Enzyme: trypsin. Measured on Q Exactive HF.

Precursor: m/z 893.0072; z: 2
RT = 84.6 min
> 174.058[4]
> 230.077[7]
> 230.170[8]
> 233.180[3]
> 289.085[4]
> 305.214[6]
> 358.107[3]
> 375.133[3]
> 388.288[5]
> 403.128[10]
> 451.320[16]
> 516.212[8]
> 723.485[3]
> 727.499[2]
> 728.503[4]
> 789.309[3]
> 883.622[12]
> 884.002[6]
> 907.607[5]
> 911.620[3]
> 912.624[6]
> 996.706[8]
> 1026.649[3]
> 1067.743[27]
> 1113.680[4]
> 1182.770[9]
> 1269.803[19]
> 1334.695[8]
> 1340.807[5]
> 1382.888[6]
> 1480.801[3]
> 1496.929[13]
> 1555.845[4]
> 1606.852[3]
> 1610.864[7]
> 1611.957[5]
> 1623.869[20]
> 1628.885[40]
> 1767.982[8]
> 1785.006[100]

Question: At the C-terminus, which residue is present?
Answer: Lysine, written K.

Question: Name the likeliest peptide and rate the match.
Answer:
1. (+42.01)-MDNLSDALK(+304.21)K(+304.21): almost certain, 99%

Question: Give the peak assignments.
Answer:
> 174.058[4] [b1]
> 230.077[7] [n/a]
> 230.170[8] [n/a]
> 233.180[3] [n/a]
> 289.085[4] [b2]
> 305.214[6] [intact tag]
> 358.107[3] [n/a]
> 375.133[3] [a3]
> 388.288[5] [n/a]
> 403.128[10] [b3]
> 451.320[16] [y1]
> 516.212[8] [b4]
> 723.485[3] [n/a]
> 727.499[2] [n/a]
> 728.503[4] [n/a]
> 789.309[3] [b7]
> 883.622[12] [y2]
> 884.002[6] [precursor-H2O^2+]
> 907.607[5] [n/a]
> 911.620[3] [n/a]
> 912.624[6] [n/a]
> 996.706[8] [y3]
> 1026.649[3] [n/a]
> 1067.743[27] [y4]
> 1113.680[4] [n/a]
> 1182.770[9] [y5]
> 1269.803[19] [y6]
> 1334.695[8] [b9]
> 1340.807[5] [n/a]
> 1382.888[6] [y7]
> 1480.801[3] [n/a]
> 1496.929[13] [y8]
> 1555.845[4] [n/a]
> 1606.852[3] [n/a]
> 1610.864[7] [n/a]
> 1611.957[5] [y9]
> 1623.869[20] [n/a]
> 1628.885[40] [n/a]
> 1767.982[8] [n/a]
> 1785.006[100] [precursor]